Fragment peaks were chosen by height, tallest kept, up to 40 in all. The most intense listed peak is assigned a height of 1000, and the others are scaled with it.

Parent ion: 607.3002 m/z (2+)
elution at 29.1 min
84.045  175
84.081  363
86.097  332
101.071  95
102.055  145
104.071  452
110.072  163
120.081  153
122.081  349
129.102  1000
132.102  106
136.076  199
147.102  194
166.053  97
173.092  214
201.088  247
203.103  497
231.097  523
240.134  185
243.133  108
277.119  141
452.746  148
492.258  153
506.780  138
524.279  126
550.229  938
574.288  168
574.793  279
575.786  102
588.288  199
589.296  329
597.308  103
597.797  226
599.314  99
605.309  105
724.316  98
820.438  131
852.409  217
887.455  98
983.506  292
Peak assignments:
84.05 → E-H2O immonium
84.08 → K-NH3 immonium
86.10 → L/I immonium
102.06 → E immonium
132.10 → y1
136.08 → Y immonium
203.10 → a2
231.10 → b2
492.26 → y8++
588.29 → y5-NH3
605.31 → y5
820.44 → y7
983.51 → y8
Rank 1: TEYSKSEEKL - very likely, 90%
Elemental formula: C52H84N12O21; Share of listed intensity explained: 33%; Bond coverage: 4 of 9; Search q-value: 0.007; Organism: Homo sapiens; Residues the ladder does not order: T1-E2, S4-K5, S6-K9

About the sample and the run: The biological material was derived from Homo sapiens. The study asks how the aminopeptidase ERAP2 shapes the peptide repertoire presented by HLA-B*40:02, an MHC class I allele linked to ankylosing spondylitis. HLA-B*40:02-bound peptides from wild-type and CRISPR ERAP2-knockout C1R-B*40:02 transfectant cells were compared by label-free quantitative LC-MS/MS, with three independent preparations per cell line. Experimental condition: strain: HMy2.C1R transfected with HLA-B*40:02; material: B lymphoblastoid cells; extract: HLA class I-bound peptides (W6/32 immunoaffinity, acid elution). The spectra come from peptides that were not subjected to protease digestion. Spectra were acquired by HCD fragmentation; the instrument was Q Exactive.